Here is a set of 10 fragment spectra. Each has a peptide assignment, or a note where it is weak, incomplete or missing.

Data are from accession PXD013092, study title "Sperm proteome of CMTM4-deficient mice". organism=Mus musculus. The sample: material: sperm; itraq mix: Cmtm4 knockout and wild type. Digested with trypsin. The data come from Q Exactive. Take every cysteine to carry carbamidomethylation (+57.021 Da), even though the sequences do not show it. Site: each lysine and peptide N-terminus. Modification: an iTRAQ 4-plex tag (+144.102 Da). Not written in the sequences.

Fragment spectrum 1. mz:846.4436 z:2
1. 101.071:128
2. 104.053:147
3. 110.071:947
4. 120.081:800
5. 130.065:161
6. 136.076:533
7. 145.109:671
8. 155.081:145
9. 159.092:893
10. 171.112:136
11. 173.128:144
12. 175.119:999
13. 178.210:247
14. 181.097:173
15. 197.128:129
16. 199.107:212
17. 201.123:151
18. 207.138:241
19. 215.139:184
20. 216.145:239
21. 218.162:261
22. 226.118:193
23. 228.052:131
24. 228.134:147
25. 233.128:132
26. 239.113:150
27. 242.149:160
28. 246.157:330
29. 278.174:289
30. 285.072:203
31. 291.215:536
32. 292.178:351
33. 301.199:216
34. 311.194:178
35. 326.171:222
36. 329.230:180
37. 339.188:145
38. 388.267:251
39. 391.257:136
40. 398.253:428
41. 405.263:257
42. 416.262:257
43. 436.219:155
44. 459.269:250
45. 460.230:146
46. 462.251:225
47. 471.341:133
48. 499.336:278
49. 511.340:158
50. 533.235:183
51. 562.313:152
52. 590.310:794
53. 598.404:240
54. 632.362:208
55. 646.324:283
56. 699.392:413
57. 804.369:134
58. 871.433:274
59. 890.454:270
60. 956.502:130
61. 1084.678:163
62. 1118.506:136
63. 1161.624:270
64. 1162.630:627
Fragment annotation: none
Best candidate: none found
Precursor neutral mass: 1690.873 Da

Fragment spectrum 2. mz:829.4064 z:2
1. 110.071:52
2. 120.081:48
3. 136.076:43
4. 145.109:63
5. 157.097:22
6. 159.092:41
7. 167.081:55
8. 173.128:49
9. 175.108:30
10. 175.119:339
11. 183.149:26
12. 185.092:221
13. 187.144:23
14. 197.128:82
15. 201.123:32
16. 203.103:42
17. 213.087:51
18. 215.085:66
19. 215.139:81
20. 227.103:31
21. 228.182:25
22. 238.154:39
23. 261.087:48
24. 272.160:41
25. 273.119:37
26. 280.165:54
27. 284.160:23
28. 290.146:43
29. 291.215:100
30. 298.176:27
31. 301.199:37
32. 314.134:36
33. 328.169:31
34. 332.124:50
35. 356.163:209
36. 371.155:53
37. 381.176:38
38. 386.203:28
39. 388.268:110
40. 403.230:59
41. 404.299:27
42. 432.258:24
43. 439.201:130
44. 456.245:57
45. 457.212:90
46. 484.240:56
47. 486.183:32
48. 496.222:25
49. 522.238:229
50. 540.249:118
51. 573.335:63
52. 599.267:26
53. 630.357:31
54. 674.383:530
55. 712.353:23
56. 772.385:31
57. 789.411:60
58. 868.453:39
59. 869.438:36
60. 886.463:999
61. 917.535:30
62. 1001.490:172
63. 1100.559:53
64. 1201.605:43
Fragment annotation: none
Best candidate: no confident match
Precursor neutral mass: 1656.798 Da

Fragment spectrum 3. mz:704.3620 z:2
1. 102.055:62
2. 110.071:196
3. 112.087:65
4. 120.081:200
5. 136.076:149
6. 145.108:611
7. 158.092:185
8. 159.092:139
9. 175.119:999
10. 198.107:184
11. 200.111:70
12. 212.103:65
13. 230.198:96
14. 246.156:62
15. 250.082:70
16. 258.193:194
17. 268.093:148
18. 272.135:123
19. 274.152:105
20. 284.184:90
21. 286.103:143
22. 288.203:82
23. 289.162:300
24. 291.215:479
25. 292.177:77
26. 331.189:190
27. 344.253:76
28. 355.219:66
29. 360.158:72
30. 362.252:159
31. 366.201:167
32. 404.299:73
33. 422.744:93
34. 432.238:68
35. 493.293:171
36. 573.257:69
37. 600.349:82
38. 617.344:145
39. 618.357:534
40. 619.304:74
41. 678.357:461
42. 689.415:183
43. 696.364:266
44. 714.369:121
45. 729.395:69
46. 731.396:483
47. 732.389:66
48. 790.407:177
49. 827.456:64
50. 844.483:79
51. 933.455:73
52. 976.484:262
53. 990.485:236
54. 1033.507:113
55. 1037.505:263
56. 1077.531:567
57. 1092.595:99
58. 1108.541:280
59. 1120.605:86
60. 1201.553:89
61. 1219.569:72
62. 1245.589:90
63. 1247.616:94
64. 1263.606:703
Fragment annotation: {"175.119": "y1 +R", "288.203": "y2 +L", "618.357": "y5 +QTT", "790.407": "y7 +GD", "976.484": "y8 +W", "1077.531": "y9 +T", "331.189": "b1 +W", "432.238": "b2 +T", "158.092": "y1-NH3", "600.349": "y5-H2O", "112.087": "imm R-NH3", "159.092": "imm W", "145.108": "intact tag"}
Best candidate: WTWGDQTTLR
Chance of being right: 85%
Other contenders: something unlisted [15%]
Calculated monoisotopic mass: 1406.7064 Da | Bond coverage: 6 of 9 | Precursor neutral mass: 1406.709 Da

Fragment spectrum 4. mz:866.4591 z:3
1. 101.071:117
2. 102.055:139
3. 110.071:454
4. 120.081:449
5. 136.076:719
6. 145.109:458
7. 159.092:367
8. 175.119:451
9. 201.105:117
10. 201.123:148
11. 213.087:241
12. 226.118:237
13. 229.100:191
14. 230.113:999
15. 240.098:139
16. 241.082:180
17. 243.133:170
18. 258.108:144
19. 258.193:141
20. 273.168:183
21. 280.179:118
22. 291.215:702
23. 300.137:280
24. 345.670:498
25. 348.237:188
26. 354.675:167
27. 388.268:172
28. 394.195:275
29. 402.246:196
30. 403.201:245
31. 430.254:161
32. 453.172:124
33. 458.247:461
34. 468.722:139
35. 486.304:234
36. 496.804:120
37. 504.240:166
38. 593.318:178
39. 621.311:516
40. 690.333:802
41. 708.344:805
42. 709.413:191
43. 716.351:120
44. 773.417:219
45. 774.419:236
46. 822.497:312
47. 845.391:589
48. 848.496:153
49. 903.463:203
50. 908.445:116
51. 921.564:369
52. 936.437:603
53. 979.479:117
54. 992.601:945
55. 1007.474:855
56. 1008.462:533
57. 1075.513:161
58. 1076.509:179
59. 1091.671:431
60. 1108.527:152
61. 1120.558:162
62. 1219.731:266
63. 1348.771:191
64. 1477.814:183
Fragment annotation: none
Best candidate: no reliable match
Precursor neutral mass: 2596.355 Da

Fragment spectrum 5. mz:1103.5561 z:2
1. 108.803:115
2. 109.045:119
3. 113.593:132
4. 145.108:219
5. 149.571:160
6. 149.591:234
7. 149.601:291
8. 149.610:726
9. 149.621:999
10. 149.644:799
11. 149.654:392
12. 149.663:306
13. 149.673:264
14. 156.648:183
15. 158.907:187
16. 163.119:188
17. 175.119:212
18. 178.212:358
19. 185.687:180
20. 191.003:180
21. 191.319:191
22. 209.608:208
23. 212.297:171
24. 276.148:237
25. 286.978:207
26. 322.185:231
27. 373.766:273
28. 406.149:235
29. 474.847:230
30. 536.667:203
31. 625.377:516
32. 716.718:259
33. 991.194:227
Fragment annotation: none
Best candidate: unidentified
Precursor neutral mass: 2205.098 Da

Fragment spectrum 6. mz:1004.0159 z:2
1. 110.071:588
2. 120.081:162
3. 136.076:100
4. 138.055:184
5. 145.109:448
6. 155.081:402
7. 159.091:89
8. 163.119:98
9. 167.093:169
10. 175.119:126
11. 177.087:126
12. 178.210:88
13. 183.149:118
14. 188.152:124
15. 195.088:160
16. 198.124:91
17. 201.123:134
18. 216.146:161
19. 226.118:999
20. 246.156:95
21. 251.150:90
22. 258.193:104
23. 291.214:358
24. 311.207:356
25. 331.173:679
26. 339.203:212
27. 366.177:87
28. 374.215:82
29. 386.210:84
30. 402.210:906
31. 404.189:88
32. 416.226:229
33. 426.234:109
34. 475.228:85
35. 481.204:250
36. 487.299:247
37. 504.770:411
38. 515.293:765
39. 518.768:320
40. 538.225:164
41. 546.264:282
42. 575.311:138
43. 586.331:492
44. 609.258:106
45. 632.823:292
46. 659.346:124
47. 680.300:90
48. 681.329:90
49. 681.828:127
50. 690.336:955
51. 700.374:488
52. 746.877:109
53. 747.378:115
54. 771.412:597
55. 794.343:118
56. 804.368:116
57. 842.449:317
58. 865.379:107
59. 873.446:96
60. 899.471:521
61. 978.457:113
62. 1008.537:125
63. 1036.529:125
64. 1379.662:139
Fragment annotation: none
Best candidate: none found
Precursor neutral mass: 2006.017 Da

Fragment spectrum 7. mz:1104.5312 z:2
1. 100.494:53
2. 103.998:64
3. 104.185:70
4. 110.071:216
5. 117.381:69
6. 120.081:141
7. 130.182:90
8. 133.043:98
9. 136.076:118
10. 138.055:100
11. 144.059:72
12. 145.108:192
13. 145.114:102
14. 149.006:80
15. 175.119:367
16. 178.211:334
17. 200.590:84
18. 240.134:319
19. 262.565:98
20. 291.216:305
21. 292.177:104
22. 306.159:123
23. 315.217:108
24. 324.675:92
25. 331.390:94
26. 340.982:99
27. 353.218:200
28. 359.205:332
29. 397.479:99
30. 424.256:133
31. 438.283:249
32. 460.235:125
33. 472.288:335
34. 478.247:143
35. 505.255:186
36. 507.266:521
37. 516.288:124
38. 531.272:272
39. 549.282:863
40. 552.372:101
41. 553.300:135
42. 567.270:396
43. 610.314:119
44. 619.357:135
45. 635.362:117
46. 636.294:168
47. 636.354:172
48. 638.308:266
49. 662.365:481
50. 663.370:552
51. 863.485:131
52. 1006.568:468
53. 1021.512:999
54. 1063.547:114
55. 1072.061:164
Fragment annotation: none
Best candidate: no confident match
Precursor neutral mass: 2207.048 Da

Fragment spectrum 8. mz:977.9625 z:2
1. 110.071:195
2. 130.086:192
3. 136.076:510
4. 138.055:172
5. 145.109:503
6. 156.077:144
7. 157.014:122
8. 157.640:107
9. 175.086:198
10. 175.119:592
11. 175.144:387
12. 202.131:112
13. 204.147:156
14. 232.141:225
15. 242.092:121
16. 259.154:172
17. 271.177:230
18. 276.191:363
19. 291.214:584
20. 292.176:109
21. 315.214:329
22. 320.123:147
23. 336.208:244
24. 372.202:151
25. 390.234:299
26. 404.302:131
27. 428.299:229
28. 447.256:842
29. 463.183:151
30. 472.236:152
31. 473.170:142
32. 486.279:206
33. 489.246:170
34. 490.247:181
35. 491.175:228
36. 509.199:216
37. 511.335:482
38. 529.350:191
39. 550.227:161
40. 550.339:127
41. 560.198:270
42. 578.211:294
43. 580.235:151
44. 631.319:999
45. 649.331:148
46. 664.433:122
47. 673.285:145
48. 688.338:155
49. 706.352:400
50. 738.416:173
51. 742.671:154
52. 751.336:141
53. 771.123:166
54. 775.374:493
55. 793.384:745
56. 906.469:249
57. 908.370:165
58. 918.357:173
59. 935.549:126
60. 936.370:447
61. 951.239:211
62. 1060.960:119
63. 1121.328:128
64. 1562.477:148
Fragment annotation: none
Best candidate: no peptide assigned
Precursor neutral mass: 1953.910 Da

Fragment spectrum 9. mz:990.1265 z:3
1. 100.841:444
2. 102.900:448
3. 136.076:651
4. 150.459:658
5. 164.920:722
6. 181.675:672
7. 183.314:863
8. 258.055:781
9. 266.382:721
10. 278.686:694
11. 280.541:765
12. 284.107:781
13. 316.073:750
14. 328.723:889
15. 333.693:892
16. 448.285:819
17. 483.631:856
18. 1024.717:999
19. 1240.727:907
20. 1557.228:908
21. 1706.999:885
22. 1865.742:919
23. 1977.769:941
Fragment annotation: {"136.076": "imm Y"}
Best candidate: CM(ox)DNPCVHGDCLITQKHPYYR
Chance of being right: 55%
Other contenders: something unlisted [45%]
Precursor neutral mass: 2967.358 Da

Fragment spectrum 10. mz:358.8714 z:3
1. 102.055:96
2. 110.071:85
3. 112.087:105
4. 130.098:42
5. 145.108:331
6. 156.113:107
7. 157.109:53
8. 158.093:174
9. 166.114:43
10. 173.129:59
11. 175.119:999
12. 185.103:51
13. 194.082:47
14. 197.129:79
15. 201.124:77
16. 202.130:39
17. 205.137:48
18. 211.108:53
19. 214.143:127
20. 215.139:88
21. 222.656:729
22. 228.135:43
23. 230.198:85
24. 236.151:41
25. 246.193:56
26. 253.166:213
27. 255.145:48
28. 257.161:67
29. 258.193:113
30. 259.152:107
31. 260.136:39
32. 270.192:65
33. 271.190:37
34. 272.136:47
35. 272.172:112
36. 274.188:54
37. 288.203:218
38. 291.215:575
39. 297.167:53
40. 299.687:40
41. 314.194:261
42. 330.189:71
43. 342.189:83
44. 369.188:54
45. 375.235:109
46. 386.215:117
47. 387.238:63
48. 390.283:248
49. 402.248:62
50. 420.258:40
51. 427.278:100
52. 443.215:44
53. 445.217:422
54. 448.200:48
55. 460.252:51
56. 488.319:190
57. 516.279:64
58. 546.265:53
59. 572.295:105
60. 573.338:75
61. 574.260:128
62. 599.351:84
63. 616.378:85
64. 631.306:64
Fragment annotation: {"175.119": "y1 +R", "166.114": "y2^2+ +R", "222.656": "y3^2+ +L", "258.193": "b1 +L", "387.238": "b2 +E", "516.279": "b3 +E", "631.306": "b4 +D", "157.109": "y1-H2O", "158.093": "y1-NH3", "314.194": "y2-NH3", "427.278": "y3-NH3", "214.143": "y3-NH3^2+", "230.198": "a1", "102.055": "imm E", "112.087": "imm R-NH3", "145.108": "intact tag"}
Best candidate: LEEDLRR
Chance of being right: 85%
Other contenders: something unlisted [15%]
Calculated monoisotopic mass: 1073.5951 Da | Bond coverage: 6 of 6 | Precursor neutral mass: 1073.592 Da